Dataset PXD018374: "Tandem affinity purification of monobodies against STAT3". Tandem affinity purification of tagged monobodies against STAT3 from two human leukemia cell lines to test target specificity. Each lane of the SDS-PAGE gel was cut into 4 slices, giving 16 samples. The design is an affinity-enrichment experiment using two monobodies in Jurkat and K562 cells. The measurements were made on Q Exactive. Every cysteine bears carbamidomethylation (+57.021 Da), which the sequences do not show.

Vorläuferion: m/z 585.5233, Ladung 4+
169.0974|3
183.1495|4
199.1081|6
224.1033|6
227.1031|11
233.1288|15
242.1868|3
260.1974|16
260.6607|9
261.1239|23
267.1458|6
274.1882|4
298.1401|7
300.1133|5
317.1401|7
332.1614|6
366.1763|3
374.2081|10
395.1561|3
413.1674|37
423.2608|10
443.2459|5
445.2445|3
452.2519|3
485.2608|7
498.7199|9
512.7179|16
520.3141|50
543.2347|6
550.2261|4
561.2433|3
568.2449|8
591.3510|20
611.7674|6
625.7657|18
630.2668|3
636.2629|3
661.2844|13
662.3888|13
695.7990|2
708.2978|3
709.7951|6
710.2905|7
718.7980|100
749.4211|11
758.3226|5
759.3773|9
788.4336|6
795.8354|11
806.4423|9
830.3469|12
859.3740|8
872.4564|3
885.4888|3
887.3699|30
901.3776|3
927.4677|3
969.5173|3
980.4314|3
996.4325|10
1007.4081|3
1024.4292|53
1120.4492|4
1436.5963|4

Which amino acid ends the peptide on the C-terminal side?
Lysine, symbol K.

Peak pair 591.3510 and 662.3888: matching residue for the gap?
The gap amounts to 71.0378; the matching residue is alanine (A) at residue mass 71.0371.

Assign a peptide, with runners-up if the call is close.
CRPESQEHPEADPGSAAPYLK (confidence 0.99)

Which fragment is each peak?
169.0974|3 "AP internal"
183.1495|4 "none"
199.1081|6 "PE-CO internal"
224.1033|6 "none"
227.1031|11 "PE internal"
233.1288|15 "PY-CO internal"
242.1868|3 "y2-H2O"
260.1974|16 "y2"
260.6607|9 "y4^2+"
261.1239|23 "PY internal"
267.1458|6 "none"
274.1882|4 "none"
298.1401|7 "PEA internal"
300.1133|5 "b2-NH3"
317.1401|7 "b2"
332.1614|6 "APY internal"
366.1763|3 "none"
374.2081|10 "PYL internal"
395.1561|3 "none"
413.1674|37 "PEAD internal"
423.2608|10 "y3"
443.2459|5 "y9-H2O^2+"
445.2445|3 "APYL internal"
452.2519|3 "y9^2+"
485.2608|7 "none"
498.7199|9 "none"
512.7179|16 "b8^2+"
520.3141|50 "y4"
543.2347|6 "b4"
550.2261|4 "none"
561.2433|3 "b9^2+"
568.2449|8 "none"
591.3510|20 "y5"
611.7674|6 "none"
625.7657|18 "b10^2+"
630.2668|3 "b5"
636.2629|3 "none"
661.2844|13 "b11^2+"
662.3888|13 "y6"
695.7990|2 "none"
708.2978|3 "PESQEH internal"
709.7951|6 "b12-H2O^2+"
710.2905|7 "b12-NH3^2+"
718.7980|100 "b12^2+"
749.4211|11 "y7"
758.3226|5 "b6"
759.3773|9 "none"
788.4336|6 "y8-H2O"
795.8354|11 "b14^2+"
806.4423|9 "y8"
830.3469|12 "b15-H2O^2+"
859.3740|8 "a7"
872.4564|3 "none"
885.4888|3 "y9-H2O"
887.3699|30 "b7"
901.3776|3 "b17-H2O^2+"
927.4677|3 "none"
969.5173|3 "none"
980.4314|3 "none"
996.4325|10 "a8"
1007.4081|3 "b8-NH3"
1024.4292|53 "b8"
1120.4492|4 "none"
1436.5963|4 "b12"

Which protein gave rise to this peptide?
Signal transducer and activator of transcription 3 (STAT3, P40763), residues 687 to 707.

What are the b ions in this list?
b2, b4, b5, b6, b7, b8, b9, b10, b11, b12 and b14.

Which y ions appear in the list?
y2, y3, y4, y5, y6, y7, y8 and y9.